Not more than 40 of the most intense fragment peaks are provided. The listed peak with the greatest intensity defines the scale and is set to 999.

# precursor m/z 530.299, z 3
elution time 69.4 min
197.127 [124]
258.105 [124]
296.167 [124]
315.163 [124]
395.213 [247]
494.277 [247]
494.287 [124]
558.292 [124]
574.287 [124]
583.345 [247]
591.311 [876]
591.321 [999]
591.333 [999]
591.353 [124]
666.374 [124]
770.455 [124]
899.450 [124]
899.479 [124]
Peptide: VLEQLTSQVPVYGR
ID confidence: high
PTMs: none | Elemental formula: C71H117N19O22 | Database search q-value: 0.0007 | Order not shown by the fragments: V1-L5, T6-Q8, V11-R14
Peaks accounted for:
m/z 591.321: y5
m/z 494.277: y4
m/z 583.345: b5
m/z 296.167: y5++
m/z 315.163: internal SQV
m/z 574.287: y5-NH3
m/z 666.374: b6-H2O
m/z 899.479: b8

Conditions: Sample from Chlamydomonas reinhardtii. The peptides come from proteins digested with trypsin. Tandem mass spectra were obtained on TripleTOF 5600.